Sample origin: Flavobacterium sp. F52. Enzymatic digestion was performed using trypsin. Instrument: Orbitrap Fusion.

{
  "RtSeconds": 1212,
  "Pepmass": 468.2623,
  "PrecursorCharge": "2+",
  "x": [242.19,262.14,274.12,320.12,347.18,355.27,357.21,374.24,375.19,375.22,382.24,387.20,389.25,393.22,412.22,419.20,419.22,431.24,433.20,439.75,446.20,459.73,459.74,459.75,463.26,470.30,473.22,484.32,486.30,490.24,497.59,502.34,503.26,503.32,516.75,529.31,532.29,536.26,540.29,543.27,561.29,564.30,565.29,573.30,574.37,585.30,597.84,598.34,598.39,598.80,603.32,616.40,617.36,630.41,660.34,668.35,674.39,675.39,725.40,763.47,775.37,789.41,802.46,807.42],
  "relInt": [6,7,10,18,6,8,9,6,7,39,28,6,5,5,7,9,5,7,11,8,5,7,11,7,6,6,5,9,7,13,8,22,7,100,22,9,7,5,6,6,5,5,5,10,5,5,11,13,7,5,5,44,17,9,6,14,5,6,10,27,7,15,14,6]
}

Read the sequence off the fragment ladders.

The precursor sits at m/z 468.2623 with charge 2+, so the neutral mass is 934.510 Da.

The y ladder begins at 19.018 (water plus a proton) and is read from the C-terminus:
y2 262.14: +243.12 = a gap (could be D + K, or R + S, in either order)
y3 375.22: +113.08 = L/I
y4 503.32: +128.10 = K
y5 616.40: +113.08 = L/I
y6 763.47: +147.07 = F
The gap from the last y ion to the whole peptide (MH+) is 172.05, which corresponds to a gap (could be D + G, in either order)

b series from the N-terminal end, starting value H+ (1.007):
b? 320.12: +319.11 = residues left unassigned
b? 433.20: +113.08 = L/I
b? 561.29: +128.09 = K
b? 674.39: +113.10 = L/I
b? 789.41: +115.02 = D
Gap between the last b ion and the whole peptide (MH+, less water): 128.10 = K

Together the steps give <172.05>FLKLDK, with each open stretch written as its mass. Any L could be I.

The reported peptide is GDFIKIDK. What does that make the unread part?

172.05 Da is GD, whose residues add up to 172.048.
Total: 934.512 Da calculated, 934.510 Da from the precursor.

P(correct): 0.99
Ions assigned:
y4	503.32
y5	616.40
y3	375.22
y6^2	382.24
y6	763.47
internal FIKI	502.34
b3	320.12
b7	789.41
b4	433.20
y3-H2O	357.21
y7^2	439.75
internal IKI	355.27
parent-NH3^2	459.75
y7-NH3^2	431.24
y5-H2O	598.39
y2	262.14
y4-NH3	486.30
internal IKID	470.30
b6	674.39
internal FIK	389.25
b5	561.29